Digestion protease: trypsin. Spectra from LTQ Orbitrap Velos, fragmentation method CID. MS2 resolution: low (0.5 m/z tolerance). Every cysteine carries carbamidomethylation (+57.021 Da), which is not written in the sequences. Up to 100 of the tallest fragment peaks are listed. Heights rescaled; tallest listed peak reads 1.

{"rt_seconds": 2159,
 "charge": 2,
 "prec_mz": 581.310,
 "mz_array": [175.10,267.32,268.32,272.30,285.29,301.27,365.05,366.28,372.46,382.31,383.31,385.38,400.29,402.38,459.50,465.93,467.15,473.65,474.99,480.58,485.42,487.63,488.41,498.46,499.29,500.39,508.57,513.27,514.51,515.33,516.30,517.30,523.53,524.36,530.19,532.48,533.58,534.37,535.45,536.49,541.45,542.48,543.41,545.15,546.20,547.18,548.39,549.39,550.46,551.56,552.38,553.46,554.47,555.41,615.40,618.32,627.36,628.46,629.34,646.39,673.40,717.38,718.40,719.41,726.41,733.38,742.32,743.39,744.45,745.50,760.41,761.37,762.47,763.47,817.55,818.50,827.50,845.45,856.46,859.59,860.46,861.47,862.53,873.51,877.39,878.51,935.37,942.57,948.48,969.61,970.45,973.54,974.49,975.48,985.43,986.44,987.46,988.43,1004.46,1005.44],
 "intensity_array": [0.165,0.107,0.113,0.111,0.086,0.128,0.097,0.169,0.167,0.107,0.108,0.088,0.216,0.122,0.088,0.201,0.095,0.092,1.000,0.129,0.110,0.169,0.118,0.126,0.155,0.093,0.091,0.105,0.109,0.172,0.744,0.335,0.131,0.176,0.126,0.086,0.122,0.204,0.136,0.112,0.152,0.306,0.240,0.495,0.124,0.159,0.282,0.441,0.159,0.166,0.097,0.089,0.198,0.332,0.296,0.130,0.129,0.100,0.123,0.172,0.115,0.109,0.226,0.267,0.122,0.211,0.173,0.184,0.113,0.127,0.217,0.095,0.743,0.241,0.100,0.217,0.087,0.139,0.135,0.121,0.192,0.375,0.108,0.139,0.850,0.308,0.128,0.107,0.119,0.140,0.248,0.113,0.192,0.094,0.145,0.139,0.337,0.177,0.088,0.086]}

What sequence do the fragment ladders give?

The precursor has m/z 581.310 and charge 2+, which gives a neutral mass of 1160.605 Da.

Beginning at water plus a proton (19.018), read the y ions from the C-terminus:
y1 175.10: +156.08 = R
y3 402.38: +227.28 = tentatively A + R, or K/Q + V, or L/I + N, order unknown
y4 516.30: +113.92 = N
y5 615.40: +99.10 = V
y6 762.47: +147.07 = F
y7 877.39: +114.92 = D
Step from the last y ion to MH+: 284.22 = tentatively F + H, or H + M(+15.99), or K/Q + R, order unknown

Series: b; read from: N-terminus; start: a proton (1.007):
b2 285.29: +284.28 = tentatively F + H, or H + M(+15.99), or K/Q + R, order unknown
b3 400.29: +115.00 = D
b5 646.39: +246.10 = tentatively D + M, or F + V, or M(+15.99) + V, order unknown
b6 760.41: +114.02 = N
b7 873.51: +113.10 = L/I
b8 987.46: +113.95 = N
Spacing between the final b ion and MH+ minus water: 156.14 = R

From these steps alone: [gap 284.28]DFVNLNR. I and L are not distinguished.

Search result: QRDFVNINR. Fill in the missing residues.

Gap 284.28 -> QR (284.160)
Total: 1160.605 Da calculated, 1160.605 Da from the precursor.

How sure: 0.99
Peak annotations: 877.39 y7; 516.30 y4; 762.47 y6; 987.46 b8; 517.30 y4 isotope; 878.51 y7 isotope; 615.40 y5; 763.47 y6 isotope; 760.41 b6; 400.29 b3; 860.46 y7-NH3; 743.39 b6-NH3; 988.43 b8 isotope; 646.39 b5; 175.10 y1; 499.29 y4-NH3; 873.51 b7; 856.46 b7-NH3; 629.34 b5-NH3; 402.38 y3; 744.45 b6-NH3 isotope; 761.37 b6 isotope; 285.29 b2